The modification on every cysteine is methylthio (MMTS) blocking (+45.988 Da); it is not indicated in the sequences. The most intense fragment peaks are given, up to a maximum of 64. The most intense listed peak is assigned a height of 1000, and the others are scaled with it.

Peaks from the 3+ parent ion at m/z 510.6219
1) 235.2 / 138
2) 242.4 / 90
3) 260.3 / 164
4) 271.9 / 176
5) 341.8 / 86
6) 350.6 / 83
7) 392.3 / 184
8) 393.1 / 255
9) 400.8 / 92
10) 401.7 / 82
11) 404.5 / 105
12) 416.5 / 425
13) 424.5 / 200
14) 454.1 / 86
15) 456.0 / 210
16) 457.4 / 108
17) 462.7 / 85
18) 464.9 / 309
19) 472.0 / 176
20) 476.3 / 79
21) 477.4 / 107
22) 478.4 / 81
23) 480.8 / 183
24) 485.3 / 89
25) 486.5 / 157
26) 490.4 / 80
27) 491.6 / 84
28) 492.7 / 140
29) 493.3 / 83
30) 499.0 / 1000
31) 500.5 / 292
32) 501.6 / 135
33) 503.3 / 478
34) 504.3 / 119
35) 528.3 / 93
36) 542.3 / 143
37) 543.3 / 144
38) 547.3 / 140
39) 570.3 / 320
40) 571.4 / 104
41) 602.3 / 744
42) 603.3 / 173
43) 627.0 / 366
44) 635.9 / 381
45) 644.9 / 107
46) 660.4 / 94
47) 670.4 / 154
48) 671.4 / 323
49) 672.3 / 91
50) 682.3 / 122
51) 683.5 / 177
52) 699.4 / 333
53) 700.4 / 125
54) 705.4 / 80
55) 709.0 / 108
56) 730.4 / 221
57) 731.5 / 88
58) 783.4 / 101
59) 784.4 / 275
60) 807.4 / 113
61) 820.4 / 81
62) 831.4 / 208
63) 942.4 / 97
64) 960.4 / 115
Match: LKNTIETQVNEIK
Estimated probability: 0.99
Mods: none | Formula: C66H116N18O23 | Calculated mass: 1528.8461 Da | Intensity explained: 44% | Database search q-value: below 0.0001 | From protein: Complexin (BEMITA_LOCUS13787, A0A9P0ANU6) | Organism: Bemisia tabaci | Order taken from the database: N3-I5, N10-E11, I12-K13
Fragment annotation: 503.3: y4, 602.3: y5, 730.4: y6, 831.4: y7, 416.5: y7²⁺, 960.4: y8, 480.8: y8²⁺, 644.9: y11²⁺, 709.0: y12²⁺, 570.3: b5, 699.4: b6, 400.8: b7²⁺, 464.9: b8²⁺, 635.9: b11²⁺, 485.3: y4-H2O, 627.0: b11-H2O²⁺, 683.5: b12-H2O²⁺, 504.3: y4+i, 603.3: y5+i, 700.4: b6+i, 731.5: y6+i

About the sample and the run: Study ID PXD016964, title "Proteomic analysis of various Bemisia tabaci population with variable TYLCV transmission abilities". Source organism: Bemisia tabaci. Conditions of this sample: material: whole adult insects; medium: cotton seedlings. For digestion, trypsin was used. Tandem mass spectra were obtained on LTQ Orbitrap Velos. Expect fragment mass errors of up to 0.5 m/z.